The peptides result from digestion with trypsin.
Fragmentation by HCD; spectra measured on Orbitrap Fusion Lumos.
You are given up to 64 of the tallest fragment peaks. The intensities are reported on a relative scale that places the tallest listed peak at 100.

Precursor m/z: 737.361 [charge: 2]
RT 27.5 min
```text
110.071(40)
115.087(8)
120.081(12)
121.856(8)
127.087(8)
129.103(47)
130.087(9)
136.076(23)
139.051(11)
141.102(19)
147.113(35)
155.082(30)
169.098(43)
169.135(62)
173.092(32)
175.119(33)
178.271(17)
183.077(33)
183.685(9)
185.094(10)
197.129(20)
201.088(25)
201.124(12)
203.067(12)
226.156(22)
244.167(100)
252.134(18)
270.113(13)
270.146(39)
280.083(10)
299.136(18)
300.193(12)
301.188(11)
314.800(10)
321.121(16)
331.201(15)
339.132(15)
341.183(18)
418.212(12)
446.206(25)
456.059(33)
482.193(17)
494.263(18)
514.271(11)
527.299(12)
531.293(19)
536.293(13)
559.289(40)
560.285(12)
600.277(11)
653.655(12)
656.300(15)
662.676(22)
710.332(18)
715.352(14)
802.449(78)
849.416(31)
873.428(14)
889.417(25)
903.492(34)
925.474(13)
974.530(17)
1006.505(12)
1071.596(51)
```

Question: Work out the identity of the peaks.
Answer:
y1: 147.113
y2: 244.167
y7: 802.449
y8: 903.492
y9: 974.530
y10: 1071.596
y10^2+: 536.293
b2: 201.088
y1-H2O: 129.103
y1-NH3: 130.087
y2-H2O: 226.156
y10-H2O^2+: 527.299
b2-H2O: 183.077
b3-H2O: 270.113
b5-H2O: 482.193
a2: 173.092
int PAT-H2O: 252.134
int PAT: 270.146
int PSN: 299.136
int PSNF: 446.206
int PSNFL: 559.289
imm F: 120.081

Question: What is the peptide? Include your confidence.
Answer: EASDPATPSNFLPK
Probability correct: 99%

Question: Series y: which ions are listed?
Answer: y1, y2, y7, y8, y9 and y10.

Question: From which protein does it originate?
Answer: Serine/threonine-protein kinase N3 (PKN3, Q6P5Z2), residues 486 to 499.

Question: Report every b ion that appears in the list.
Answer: b2.

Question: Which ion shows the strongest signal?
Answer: The signal at m/z 244.167 is annotated y2: the last 2 residues (PK), charge 1+.